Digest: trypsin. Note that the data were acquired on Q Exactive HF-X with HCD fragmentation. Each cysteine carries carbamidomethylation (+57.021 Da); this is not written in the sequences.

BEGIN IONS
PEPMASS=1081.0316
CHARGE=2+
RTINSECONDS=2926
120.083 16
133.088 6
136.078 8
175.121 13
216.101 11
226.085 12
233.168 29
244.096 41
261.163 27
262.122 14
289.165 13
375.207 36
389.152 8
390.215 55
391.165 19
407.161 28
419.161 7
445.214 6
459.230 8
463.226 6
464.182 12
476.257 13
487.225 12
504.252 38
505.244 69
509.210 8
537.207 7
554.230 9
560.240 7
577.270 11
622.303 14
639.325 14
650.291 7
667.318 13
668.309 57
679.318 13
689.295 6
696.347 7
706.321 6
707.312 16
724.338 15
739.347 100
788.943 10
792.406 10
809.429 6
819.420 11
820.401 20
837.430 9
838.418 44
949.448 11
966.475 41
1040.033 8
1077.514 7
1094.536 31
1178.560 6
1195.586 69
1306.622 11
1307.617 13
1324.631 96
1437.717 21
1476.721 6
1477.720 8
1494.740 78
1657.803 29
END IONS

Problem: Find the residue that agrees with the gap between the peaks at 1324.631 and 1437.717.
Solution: The observed gap, 113.086, agrees with the residue mass of leucine or isoleucine (L/I), 113.084.

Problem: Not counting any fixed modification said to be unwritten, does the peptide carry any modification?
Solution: The answer is no.

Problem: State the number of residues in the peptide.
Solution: 18 amino acid residues.

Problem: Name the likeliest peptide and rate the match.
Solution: LFNEYGIETQQVAYDTNR
Reliability: very high
Other candidates: n/a

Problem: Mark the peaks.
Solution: 120.083 = immonium F, 136.078 = immonium Y, 175.121 = y1, 216.101 = internal TN, 226.085 = internal NE-H2O, 233.168 = a2, 244.096 = internal NE, 261.163 = b2, 262.122 = internal FN, 289.165 = y2, 375.207 = b3, 389.152 = internal NEY-H2O, 390.215 = y3, 391.165 = internal FNE, 407.161 = internal NEY, 463.226 = internal EYGI, 464.182 = internal NEYG, 476.257 = a4, 487.225 = b4-NH3, 504.252 = b4, 505.244 = y4, 554.230 = internal FNEY, 639.325 = a5, 650.291 = b5-NH3, 667.318 = b5, 668.309 = y5, 696.347 = a6, 707.312 = b6-NH3, 724.338 = b6, 739.347 = y6, 809.429 = a7, 819.420 = b7-H2O, 820.401 = b7-NH3, 837.430 = b7, 838.418 = y7, 949.448 = b8-NH3, 966.475 = b8, 1077.514 = y9-NH3, 1094.536 = y9, 1178.560 = y10-NH3, 1195.586 = b10, 1306.622 = y11-H2O, 1307.617 = y11-H2O isotope, 1324.631 = y11, 1437.717 = y12, 1476.721 = b13-NH3, 1477.720 = y13-NH3, 1494.740 = y13, 1657.803 = y14

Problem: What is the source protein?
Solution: Probable succinyl-diaminopimelate desuccinylase (CKN69_00170, A0A7Z8G6Y6, Carnobacterium divergens), residues 33 to 50.